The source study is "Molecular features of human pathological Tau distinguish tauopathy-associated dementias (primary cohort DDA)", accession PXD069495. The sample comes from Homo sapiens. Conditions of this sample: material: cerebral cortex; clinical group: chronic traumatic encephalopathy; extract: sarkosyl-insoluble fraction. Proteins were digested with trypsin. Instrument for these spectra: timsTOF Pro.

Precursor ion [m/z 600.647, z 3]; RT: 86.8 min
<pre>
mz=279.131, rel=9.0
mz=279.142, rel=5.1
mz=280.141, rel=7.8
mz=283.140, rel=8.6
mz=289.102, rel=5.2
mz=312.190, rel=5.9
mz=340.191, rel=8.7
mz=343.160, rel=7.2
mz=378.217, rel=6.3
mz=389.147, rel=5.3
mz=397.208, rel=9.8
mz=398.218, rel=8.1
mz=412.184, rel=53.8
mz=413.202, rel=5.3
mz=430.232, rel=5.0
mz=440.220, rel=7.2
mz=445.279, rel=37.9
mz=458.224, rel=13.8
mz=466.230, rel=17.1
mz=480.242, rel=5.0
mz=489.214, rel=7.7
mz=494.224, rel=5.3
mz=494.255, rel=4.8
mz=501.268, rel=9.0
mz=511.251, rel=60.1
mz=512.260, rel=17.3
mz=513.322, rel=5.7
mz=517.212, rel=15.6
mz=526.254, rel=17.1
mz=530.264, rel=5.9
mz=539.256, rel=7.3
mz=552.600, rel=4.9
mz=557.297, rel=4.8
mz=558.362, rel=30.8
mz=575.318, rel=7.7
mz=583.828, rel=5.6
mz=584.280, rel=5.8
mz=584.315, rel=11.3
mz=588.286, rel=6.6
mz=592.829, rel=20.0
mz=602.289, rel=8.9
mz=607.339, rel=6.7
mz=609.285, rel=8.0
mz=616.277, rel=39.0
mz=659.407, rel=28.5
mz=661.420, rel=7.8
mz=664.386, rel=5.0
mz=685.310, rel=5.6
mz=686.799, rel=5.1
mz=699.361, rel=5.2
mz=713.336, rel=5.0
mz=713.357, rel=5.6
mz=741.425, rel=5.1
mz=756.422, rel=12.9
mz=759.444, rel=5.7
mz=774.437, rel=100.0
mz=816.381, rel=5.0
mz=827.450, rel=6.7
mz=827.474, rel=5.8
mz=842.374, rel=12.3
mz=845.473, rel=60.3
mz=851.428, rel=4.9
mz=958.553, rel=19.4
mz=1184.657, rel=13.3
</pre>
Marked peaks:
y5: 445.279
y6 +L: 558.362
y7 +T: 659.407
y8 +D: 774.437
y9 +A: 845.473
y10 +I: 958.553
y12 +PE: 1184.657
y12++: 592.829
b3 +DLN: 343.160
b4 +C[+71.0371]: 517.212
b5 +V: 616.277
b6 +P: 713.336
b7 +E: 842.374
y8-H2O: 756.422
y9-H2O: 827.450
y12-H2O++: 583.828
y12-NH3++: 584.315
a4: 489.214
a5: 588.286
int PEIAD: 526.254
Sequence: DLNC[+71.0371]VPEIADTLGAVAK, probability 99%
Mods: propionamide on C4
Formula: C77H130N20O27S
Calculated mass: 1798.9135 Da
Intensity explained: 53%
Bonds covered: 10 of 16
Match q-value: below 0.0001
From protein: Protein arginine N-methyltransferase 5 (PRMT5, O14744)
Position in protein: 19-35
Protein's organism: Homo sapiens
Order taken from the database: D1-N3, G13-K17